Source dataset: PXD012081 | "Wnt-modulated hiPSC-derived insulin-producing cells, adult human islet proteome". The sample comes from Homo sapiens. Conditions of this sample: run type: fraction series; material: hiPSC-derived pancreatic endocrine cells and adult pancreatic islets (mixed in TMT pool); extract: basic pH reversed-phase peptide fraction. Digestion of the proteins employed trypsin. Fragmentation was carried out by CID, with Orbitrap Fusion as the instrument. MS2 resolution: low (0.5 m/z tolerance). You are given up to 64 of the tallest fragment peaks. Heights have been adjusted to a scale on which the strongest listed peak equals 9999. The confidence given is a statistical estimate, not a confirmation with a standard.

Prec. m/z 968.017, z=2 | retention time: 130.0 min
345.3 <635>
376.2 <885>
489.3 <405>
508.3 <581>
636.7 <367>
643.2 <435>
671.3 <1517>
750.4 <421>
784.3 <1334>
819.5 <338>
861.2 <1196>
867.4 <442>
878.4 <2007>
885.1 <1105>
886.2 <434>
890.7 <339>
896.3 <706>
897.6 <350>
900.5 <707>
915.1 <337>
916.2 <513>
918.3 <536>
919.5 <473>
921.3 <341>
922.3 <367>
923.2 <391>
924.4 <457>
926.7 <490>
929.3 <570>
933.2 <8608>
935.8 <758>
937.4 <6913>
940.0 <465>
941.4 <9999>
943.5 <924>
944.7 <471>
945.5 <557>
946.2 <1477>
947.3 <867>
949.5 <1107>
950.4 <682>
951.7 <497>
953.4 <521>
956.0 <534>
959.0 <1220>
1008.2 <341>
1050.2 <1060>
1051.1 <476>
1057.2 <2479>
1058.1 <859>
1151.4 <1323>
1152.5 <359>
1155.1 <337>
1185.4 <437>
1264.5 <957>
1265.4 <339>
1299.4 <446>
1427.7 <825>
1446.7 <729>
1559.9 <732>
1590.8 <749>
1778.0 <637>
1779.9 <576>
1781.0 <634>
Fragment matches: 376.2 is y1 +K(tmt); 489.3 is y2 +L; 750.4 is y4 +NF; 878.4 is y5 +Q; 1050.2 is y7 +GD; 1151.4 is y8 +T; 1264.5 is y9 +L; 1427.7 is y10 +Y; 1590.8 is y11 +Y; 508.3 is b2 +(tmt)-DY; 671.3 is b3 +Y; 784.3 is b4 +L; 885.1 is b5 +T; 1057.2 is b7 +GD; 1185.4 is b8 +Q; 1299.4 is b9 +N; 1446.7 is b10 +F; 861.2 is y5-17; 867.4 is b5-18; 924.4 is b6-18; 643.2 is a3; 959.0 is precursor-18(2+); 886.2 is b5 isotope; 1051.1 is y7 isotope; 1058.1 is b7 isotope; 1152.5 is y8 isotope; 1265.4 is y9 isotope
ID: (tmt)-DYYLTGDQNFLK(tmt) (prob. 99%)
Intensity explained: 34%
Taxon: Homo sapiens
Measured neutral mass: 1934.019 Da
Order not fixed by the main ion series: G6-D7